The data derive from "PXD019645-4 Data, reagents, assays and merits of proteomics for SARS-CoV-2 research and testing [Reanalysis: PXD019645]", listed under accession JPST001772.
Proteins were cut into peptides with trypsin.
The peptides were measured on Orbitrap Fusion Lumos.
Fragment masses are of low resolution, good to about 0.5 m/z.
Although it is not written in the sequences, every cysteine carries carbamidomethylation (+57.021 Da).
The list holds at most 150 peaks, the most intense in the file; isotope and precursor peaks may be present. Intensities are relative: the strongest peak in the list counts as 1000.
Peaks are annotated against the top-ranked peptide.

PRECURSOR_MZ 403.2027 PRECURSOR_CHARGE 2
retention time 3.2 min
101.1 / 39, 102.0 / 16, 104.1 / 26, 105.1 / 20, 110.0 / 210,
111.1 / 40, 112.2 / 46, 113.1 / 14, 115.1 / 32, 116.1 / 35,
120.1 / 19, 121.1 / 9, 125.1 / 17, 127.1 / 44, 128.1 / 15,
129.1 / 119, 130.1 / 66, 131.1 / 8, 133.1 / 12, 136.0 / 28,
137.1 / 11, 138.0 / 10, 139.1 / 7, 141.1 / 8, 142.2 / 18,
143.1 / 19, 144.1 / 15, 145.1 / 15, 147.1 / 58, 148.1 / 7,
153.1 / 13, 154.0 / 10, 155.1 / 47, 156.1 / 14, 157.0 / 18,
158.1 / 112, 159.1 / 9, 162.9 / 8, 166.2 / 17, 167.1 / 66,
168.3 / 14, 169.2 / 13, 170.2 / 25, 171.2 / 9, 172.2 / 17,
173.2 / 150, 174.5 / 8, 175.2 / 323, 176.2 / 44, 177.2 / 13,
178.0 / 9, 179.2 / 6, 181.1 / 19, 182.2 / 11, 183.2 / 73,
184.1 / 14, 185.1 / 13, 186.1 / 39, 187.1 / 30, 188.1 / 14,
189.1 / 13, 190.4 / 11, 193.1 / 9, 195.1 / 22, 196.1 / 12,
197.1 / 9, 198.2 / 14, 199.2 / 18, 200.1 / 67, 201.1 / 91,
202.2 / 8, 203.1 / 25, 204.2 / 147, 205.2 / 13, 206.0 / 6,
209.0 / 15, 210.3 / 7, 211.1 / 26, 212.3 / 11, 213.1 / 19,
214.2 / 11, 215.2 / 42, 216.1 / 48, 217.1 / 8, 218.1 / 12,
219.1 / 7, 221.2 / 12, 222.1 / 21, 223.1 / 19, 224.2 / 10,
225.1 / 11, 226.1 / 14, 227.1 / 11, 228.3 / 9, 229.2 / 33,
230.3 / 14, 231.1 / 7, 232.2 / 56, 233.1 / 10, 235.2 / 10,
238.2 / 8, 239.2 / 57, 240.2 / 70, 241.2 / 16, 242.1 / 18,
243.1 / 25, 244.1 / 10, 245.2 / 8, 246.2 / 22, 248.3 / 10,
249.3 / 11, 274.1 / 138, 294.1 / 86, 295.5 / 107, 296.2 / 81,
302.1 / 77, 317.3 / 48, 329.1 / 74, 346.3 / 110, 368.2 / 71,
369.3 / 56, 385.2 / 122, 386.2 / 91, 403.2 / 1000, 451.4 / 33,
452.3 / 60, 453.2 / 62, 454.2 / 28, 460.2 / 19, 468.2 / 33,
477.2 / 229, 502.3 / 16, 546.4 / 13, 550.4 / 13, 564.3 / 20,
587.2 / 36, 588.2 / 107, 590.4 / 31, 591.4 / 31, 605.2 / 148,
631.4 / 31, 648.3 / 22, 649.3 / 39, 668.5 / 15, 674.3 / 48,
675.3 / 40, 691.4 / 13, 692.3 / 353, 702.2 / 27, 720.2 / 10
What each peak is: 104.1 [Imm-M] | 173.2 [a2] | 175.2 [y1] | 183.2 [b2-H2O] | 201.1 [b2] | 215.2 [y2-NH3] | 232.2 [y2] | 239.2 [y4++] | 329.1 [b3] | 346.3 [y3] | 477.2 [y4] | 605.2 [y5] | 631.4 [b6] | 674.3 [y6-H2O] | 692.3 [y6]
First choice: LSQMNGR, 0.99
PTMs: none
Elemental formula: C31H56N12O11S
Calculated monoisotopic mass: 804.3912 Da
Precursor error: -0.5 ppm
Backbone bonds with an ion: 6 of 6
Order not shown by the fragments: none